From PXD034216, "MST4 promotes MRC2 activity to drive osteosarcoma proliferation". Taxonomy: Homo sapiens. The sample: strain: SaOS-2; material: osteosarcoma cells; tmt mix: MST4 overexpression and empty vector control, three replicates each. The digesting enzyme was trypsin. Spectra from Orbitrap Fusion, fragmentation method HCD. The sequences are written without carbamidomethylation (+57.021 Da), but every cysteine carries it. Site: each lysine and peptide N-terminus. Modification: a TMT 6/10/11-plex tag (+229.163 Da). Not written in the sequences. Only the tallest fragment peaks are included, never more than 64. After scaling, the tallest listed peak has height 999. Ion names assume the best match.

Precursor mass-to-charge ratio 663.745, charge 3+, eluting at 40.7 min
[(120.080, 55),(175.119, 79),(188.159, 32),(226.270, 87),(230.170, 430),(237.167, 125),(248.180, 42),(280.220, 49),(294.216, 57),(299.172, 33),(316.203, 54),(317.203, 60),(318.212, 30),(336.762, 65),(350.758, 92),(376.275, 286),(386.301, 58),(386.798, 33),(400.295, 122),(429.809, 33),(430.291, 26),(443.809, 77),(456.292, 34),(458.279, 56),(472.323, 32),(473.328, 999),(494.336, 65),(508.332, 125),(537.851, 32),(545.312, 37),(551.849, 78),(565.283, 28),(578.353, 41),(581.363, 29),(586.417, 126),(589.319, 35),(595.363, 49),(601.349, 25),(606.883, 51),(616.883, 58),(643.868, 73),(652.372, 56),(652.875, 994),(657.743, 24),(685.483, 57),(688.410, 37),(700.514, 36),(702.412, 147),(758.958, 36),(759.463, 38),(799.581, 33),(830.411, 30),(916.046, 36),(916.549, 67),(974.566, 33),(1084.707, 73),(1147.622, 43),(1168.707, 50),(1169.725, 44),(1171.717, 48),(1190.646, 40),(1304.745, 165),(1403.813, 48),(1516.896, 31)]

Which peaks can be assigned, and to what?
376.28: y1 | 473.33: y2 | 237.17: y2(2+) | 586.42: y3 | 685.48: y4 | 974.57: y7 | 1190.65: y9 | 294.22: b1(2+) | 700.51: b2 | 350.76: b2(2+) | 799.58: b3 | 400.30: b3(2+) | 443.81: b4(2+) | 508.33: b5(2+) | 551.85: b6(2+) | 595.36: b7(2+) | 1304.75: b8 | 652.88: b8(2+) | 1403.81: b9 | 702.41: b9(2+) | 1516.90: b10 | 758.96: b10(2+) | 1171.72: b7-18 | 643.87: b8-18(2+) | 657.74: precursor-18(3+) | 230.17: intact tag | 759.46: b10(2+) isotope

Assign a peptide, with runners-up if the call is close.
KLVSESSDVLPK
Est. probability: 99%